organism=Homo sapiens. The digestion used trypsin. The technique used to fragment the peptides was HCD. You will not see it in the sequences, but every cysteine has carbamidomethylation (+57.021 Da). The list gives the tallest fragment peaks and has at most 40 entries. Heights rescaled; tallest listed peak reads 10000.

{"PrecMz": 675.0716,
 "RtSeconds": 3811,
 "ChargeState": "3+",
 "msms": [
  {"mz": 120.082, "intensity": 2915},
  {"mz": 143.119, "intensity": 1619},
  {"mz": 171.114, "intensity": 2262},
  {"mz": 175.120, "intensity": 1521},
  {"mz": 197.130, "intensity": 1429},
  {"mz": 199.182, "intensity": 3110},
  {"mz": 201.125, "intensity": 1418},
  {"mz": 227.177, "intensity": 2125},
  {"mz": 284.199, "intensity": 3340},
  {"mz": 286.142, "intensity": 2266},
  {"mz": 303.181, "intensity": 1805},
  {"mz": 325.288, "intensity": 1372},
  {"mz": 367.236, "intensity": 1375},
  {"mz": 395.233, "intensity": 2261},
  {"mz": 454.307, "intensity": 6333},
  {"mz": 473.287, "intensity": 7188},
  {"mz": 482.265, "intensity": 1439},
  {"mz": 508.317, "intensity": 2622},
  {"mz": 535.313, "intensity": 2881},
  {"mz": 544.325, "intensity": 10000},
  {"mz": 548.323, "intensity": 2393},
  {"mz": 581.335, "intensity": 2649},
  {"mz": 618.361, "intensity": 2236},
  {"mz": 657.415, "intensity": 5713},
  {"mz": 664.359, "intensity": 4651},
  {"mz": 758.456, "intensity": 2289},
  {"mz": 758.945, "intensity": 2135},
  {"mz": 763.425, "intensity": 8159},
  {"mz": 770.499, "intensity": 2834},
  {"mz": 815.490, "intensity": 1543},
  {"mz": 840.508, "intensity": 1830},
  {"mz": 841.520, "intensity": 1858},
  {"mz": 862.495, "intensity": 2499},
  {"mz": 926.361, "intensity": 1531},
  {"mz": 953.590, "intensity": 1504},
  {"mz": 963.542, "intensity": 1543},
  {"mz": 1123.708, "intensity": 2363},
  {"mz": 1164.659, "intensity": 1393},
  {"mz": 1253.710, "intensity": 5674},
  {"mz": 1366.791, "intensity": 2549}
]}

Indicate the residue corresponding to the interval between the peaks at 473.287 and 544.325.
The distance between the peaks is 71.038, which fits the residue mass of alanine (A), 71.037.

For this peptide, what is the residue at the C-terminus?
Arginine (R).

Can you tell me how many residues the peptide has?
Peptide length = 20 residues.

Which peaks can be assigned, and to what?
| m/z | ion |
|---|---|
| 175.120 | y1 +R |
| 303.181 | y3 +GA |
| 473.287 | y5 +GL |
| 544.325 | y6 +A |
| 657.415 | y7 +L |
| 770.499 | y8 +L |
| 395.233 | b4 |
| 508.317 | b5 +L |
| 548.323 | b10++ |
| 1253.710 | b12 +SA |
| 1366.791 | b13 +L |
| 1164.659 | b11-H2O |
| 367.236 | a4 |
| 143.119 | internal-GI-CO |
| 171.114 | internal-GI |
| 199.182 | internal-IL-CO |
| 227.177 | internal-IL |
| 284.199 | internal-GIL |
| 120.082 | Imm-F |

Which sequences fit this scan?
[-17.0265]-QGILLVRFNASALLAGLGAR, secure, 99%

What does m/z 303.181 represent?
m/z 303.181, ion y3, the last 3 residues (GAR), charge 1+.

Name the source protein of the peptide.
Probable N-acetyltransferase 16 (NAT16, Q8N8M0), residues 179 to 198.